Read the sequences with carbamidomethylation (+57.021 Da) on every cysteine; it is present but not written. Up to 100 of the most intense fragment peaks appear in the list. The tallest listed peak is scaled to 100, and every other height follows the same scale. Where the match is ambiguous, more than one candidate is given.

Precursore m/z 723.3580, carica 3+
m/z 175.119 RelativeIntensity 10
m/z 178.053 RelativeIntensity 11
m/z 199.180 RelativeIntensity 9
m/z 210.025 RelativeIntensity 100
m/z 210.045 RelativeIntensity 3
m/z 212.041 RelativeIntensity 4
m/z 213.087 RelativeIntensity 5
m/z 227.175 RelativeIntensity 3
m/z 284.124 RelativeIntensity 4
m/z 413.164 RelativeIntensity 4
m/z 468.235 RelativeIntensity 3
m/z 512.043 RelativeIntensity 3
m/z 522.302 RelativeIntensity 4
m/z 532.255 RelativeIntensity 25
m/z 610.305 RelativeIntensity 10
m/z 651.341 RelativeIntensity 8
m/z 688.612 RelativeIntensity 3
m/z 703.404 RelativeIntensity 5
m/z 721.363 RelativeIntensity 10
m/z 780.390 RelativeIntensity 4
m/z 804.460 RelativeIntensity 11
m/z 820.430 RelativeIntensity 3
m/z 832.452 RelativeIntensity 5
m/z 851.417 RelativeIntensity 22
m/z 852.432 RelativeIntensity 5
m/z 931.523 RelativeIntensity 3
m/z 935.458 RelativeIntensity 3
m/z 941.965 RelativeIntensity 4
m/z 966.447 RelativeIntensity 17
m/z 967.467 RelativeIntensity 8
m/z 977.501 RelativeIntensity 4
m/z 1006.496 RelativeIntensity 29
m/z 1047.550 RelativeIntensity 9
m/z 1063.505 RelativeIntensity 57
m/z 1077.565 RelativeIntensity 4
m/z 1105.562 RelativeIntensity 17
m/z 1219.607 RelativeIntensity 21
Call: LGEQGHVVDAVPDAEEALYR (99%)
Molecular formula: C94H146N26O33; Calculated mass: 2167.0546 Da; Intensity explained: 51%; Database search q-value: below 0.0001; Organism: Pseudomonas aeruginosa; Observed mass: 2167.052 Da; Order not shown by the fragments: L1-V7, A17-Y19
Marked peaks: [(175.119, "y1+"), (213.087, "internal PD"), (284.124, "internal PDA"), (413.164, "internal PDAE"), (468.235, "b9++"), (522.302, "y4+"), (532.255, "y9++"), (651.341, "y5+"), (721.363, "b7+"), (780.390, "y6+"), (820.430, "b8+"), (851.417, "y7+"), (935.458, "b9+"), (966.447, "y8+"), (1006.496, "b10+"), (1063.505, "y9+"), (1077.565, "a11+"), (1105.562, "b11+")]

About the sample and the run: Sample: Pseudomonas aeruginosa PAO1. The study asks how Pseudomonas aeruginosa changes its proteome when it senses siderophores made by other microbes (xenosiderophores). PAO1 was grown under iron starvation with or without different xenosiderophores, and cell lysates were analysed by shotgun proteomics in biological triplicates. The sample was digested using trypsin. Note that the instrument was Q Exactive.